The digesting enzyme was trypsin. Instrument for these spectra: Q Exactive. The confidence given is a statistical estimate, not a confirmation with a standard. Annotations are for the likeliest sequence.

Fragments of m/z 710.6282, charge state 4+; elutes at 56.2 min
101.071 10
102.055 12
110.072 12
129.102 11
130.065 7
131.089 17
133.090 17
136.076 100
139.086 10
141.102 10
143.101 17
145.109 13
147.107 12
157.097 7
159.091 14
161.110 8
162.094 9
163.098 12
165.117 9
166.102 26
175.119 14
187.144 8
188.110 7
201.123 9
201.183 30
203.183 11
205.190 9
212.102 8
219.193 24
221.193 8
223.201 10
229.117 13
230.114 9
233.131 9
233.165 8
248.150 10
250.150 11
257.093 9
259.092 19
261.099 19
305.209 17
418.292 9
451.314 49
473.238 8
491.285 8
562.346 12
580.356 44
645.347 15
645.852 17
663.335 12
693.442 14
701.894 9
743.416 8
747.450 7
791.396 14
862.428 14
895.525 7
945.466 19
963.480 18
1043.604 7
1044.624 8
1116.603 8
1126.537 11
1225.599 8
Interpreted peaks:
m/z 136.076: imm. Y
m/z 451.314: y(1)
m/z 580.356: y(2)
m/z 945.466: b(7)-H2O
m/z 963.480: b(7)
m/z 305.209: whole tag
m/z 791.396: b(5)
m/z 693.442: y(3)
m/z 862.428: b(6)
m/z 159.091: imm. W
m/z 562.346: y(2)-H2O
m/z 663.335: b(3)
m/z 102.055: imm. E
m/z 1126.537: b(8)
m/z 230.114: internal GAT
m/z 212.102: internal GAT-H2O
m/z 491.285: b(1)
m/z 1225.599: b(9)
m/z 895.525: y(5)
Peptide matches:
  (itraq8)-WGDAGATYVVESTGVFTTIEK(itraq8) [99%]
Modifications: an iTRAQ 8-plex tag on the N-terminus and an iTRAQ 8-plex tag on K21; Molecular formula: C115[13C]14H199N29[15N]2O40; Share of listed intensity explained: 42%; Protein's organism: Ctenopharyngodon idella; Measured neutral mass: 2838.484 Da; Order not shown by the fragments: G2-D3, A4-G5, V10-F16